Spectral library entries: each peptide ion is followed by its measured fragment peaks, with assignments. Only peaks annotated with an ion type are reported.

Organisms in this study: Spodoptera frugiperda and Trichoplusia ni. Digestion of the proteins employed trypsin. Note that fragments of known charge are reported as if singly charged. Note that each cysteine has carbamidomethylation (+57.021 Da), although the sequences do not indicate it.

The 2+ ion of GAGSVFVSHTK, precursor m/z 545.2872
718.389 100 y6 | 943.497 36 y9-H2O |
817.458 33 y7 | 961.509 33 y9 |
571.319 27 y5 | 255.109 15 b4-H2O |
273.120 12 b4 | 700.381 11 y6-H2O |
129.066 11 b2 | 354.177 9 b5-H2O |
226.120 9 int(GSV-H2O) | 904.485 9 y8 |
385.219 8 y3 | 186.088 7 b3 |
481.255 7 y9(2+) | 344.193 7 a5 |
248.160 6 y2 | 359.699 5 y6(2+) |
553.306 4 y5-H2O | 454.238 4 y4-H2O |
409.235 4 y7(2+) | 367.208 4 y3-H2O |
245.126 4 a4 | 452.748 4 y8(2+) |
372.187 3 b5 | 159.113 3 int(SV-CO) |
225.098 2 int(SH) | 187.107 2 int(SV) |
471.235 2 int(FVSH) | 147.113 2 y1 |
239.114 2 int(HT) | 244.130 2 int(GSV) |
501.252 2 b6-H2O | 145.060 2 int(GS) |
799.447 1 y7-H2O
Chance of being right: 99%

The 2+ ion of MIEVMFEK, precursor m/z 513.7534
217.137 100 a2 | 782.377 93 y6 |
895.461 32 y7 | 653.334 24 y5 |
423.225 24 y3 | 554.265 23 y4 |
764.366 17 y6-H2O | 245.132 14 b2 |
276.156 10 y2 | 360.160 10 int(EVM) |
258.145 8 y2-H2O | 229.119 7 int(EV) |
374.175 6 b3 | 408.159 6 int(MFE) |
147.113 5 y1 | 342.149 5 int(EVM-H2O) |
507.229 5 int(EVMF) | 243.134 4 int(IE) |
277.119 4 int(FE) | 279.117 4 int(MF) |
342.203 3 int(IEV) | 129.103 3 y1-H2O |
473.243 3 b4 | 201.124 3 int(EV-CO) |
215.140 2 int(IE-CO) | 231.117 2 int(VM) |
120.081 2 Imm-F | 130.087 2 y1-NH3 |
378.185 1 int(VMF) | 249.124 1 int(FE-CO)
Chance of being right: 99%